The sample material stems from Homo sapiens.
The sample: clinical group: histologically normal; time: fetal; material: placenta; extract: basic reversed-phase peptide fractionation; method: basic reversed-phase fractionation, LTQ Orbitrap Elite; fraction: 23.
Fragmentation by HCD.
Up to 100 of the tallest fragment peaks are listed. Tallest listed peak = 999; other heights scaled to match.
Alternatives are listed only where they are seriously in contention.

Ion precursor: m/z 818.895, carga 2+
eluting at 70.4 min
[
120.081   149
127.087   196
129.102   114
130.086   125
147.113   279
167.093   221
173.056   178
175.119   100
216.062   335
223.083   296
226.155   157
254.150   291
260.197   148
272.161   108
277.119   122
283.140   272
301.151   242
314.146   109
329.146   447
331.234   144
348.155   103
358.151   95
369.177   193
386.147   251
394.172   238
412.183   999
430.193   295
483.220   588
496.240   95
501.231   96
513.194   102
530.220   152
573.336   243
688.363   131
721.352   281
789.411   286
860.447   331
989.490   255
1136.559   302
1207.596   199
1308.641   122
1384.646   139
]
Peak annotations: 147.113 -> y1 +K, 260.197 -> y2 +I, 331.234 -> y3 +A, 573.336 -> y5 +NQ, 688.363 -> y6 +D, 789.411 -> y7 +T, 860.447 -> y8 +A, 989.490 -> y9 +E, 1136.559 -> y10 +F, 1207.596 -> y11 +A, 1308.641 -> y12 +T, 216.062 -> b2 +[Carbamyl]-DG, 329.146 -> b3 +L, 430.193 -> b4 +T, 501.231 -> b5 +A, 129.102 -> y1-H2O, 130.086 -> y1-NH3, 412.183 -> b4-H2O, 483.220 -> b5-H2O, 301.151 -> a3, 254.150 -> int(GLT-H2O), 272.161 -> int(GLT), 277.119 -> int(FE), 314.146 -> int(NQA), 348.155 -> int(AFE), 120.081 -> imm. F
Possible peptides:
- [Carbamyl]-DGLTAFEATDNQAIK (prob. 99%)
Modifications: carbamylation on the N-terminus | Theoretical neutral mass: 1635.7740 Da | Bonds covered: 12 of 14 | Protein: Myotrophin (MTPN, P58546) | Location: 100-114 | Protein's organism: Homo sapiens | Observed mass: 1635.775 Da | Residues the ladder does not order: D1-G2, N11-Q12